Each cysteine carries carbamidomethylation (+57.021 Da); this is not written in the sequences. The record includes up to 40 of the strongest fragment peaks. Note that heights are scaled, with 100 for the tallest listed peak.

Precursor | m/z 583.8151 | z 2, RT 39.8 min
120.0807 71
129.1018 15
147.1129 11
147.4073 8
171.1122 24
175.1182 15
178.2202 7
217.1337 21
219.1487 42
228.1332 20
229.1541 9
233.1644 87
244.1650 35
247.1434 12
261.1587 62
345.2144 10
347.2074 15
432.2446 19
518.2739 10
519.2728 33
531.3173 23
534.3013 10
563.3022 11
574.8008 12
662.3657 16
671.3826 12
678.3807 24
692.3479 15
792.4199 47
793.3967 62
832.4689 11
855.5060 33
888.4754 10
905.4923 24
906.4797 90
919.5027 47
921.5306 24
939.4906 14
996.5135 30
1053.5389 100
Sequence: LGGFNFVSTPK (high)
Modifications: none
Calculated monoisotopic mass: 1165.6132 Da
Bonds covered: 10 of 10
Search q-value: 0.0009
Precursor neutral mass: 1165.616 Da
Annotation:
120.0807 71 F immonium
129.1018 15 y1-H2O
147.1129 11 y1
147.4073 8 none
171.1122 24 b2
175.1182 15 none
178.2202 7 none
217.1337 21 none
219.1487 42 none
228.1332 20 b3
229.1541 9 none
233.1644 87 none
244.1650 35 y2
247.1434 12 none
261.1587 62 none
345.2144 10 y3
347.2074 15 none
432.2446 19 y4
518.2739 10 none
519.2728 33 none
531.3173 23 y5
534.3013 10 none
563.3022 11 none
574.8008 12 p-H2O++
662.3657 16 none
671.3826 12 none
678.3807 24 y6
692.3479 15 none
792.4199 47 y7
793.3967 62 none
832.4689 11 none
855.5060 33 none
888.4754 10 none
905.4923 24 none
906.4797 90 none
919.5027 47 none
921.5306 24 none
939.4906 14 y8
996.5135 30 y9
1053.5389 100 y10

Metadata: Experimental condition: run type: standard; material: synthetic tryptic peptide pool. Run on Orbitrap Fusion ETD, fragmented with HCD. Sample: chemically synthesised peptides.